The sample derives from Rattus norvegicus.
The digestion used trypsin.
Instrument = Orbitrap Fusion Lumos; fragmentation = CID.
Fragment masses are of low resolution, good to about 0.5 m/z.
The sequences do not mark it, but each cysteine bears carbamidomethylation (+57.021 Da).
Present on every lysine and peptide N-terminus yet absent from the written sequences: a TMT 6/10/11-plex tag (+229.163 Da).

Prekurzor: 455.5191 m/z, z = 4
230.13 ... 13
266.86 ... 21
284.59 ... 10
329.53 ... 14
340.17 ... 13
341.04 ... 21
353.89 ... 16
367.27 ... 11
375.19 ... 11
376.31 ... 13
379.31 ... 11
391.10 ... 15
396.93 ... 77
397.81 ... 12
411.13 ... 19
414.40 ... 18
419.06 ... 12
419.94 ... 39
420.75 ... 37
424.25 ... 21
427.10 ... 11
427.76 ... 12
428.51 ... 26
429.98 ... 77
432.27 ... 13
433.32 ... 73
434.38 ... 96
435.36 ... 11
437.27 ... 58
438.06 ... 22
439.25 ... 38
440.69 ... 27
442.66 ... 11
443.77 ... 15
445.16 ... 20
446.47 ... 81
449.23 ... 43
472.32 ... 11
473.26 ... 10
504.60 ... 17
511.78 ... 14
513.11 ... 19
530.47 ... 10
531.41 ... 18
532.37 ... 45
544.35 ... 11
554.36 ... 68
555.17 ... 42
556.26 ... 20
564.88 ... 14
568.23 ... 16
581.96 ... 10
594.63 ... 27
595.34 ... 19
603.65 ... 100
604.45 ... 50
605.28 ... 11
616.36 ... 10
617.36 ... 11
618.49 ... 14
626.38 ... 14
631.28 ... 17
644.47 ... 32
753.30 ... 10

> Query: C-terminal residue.
Lysine, i.e. K.

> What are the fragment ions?
b1 (367.27) | y1 (376.31) | b9+++ (429.98) | y2 (433.32) | y6++ (449.23) | b7++ (530.47) | y3 (532.37) | b3 (568.23) | y9++ (626.38) | y4 (631.28) | b9++ (644.47)

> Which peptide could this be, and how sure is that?
HSNLIQHEVVGK
Reliability: firm, 99%

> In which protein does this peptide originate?
N-fatty-acyl-amino acid synthase/hydrolase PM20D1 (Pm20d1, A6IC31), residues 92 to 103.

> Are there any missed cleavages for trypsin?
There are none.